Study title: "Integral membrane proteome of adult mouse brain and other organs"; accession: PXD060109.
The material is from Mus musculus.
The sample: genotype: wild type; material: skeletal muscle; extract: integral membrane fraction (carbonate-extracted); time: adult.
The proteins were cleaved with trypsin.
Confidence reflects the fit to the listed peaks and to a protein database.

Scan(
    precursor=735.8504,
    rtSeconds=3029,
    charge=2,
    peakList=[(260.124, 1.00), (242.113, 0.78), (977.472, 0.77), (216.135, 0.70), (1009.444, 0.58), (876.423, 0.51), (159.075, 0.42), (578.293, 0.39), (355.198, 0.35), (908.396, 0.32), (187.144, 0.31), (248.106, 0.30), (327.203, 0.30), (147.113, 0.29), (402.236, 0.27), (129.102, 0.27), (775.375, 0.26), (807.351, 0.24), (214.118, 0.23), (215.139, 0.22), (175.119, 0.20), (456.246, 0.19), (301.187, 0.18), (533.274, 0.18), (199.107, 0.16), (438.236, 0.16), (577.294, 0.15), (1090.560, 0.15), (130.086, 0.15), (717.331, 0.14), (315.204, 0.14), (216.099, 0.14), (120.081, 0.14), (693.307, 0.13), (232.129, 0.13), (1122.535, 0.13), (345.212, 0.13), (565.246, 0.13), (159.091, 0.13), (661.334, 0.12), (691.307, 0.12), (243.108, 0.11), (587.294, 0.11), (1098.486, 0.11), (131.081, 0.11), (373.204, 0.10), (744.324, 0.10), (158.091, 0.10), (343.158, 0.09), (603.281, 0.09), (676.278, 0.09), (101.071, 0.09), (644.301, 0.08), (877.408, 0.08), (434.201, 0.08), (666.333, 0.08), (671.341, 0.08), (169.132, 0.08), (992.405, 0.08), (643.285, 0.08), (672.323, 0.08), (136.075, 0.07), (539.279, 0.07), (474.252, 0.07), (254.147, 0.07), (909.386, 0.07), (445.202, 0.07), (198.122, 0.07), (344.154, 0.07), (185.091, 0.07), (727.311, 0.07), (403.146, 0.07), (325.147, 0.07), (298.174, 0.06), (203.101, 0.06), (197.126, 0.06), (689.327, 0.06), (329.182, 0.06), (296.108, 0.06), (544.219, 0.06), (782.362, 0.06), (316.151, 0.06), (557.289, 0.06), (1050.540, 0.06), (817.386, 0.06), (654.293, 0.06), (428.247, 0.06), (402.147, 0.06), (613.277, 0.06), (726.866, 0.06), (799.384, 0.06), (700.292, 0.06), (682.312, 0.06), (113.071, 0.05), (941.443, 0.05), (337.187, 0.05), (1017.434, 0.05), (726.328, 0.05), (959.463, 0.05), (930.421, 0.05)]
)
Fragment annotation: y1 = 147.113, y5 = 654.293, y6 = 782.362, y9 = 1098.486, b2 = 159.075, b3 = 260.124, b4 = 373.204, b5 = 474.252, y1-H2O = 129.102, y1-NH3 = 130.086, b3-H2O = 242.113, b4-H2O = 355.198, b5-H2O = 456.246, b6-H2O = 557.289, b7-H2O = 671.341, b7-NH3 = 672.323, b8-H2O = 799.384, a2 = 131.081, a3 = 232.129, a4 = 345.212, int TNQ = 344.154, int TTNQ = 445.202, immonium Q = 101.071
Best hit: TGTLTTNQM[+15.9949]SVC[+71.0371]K
How sure: 70%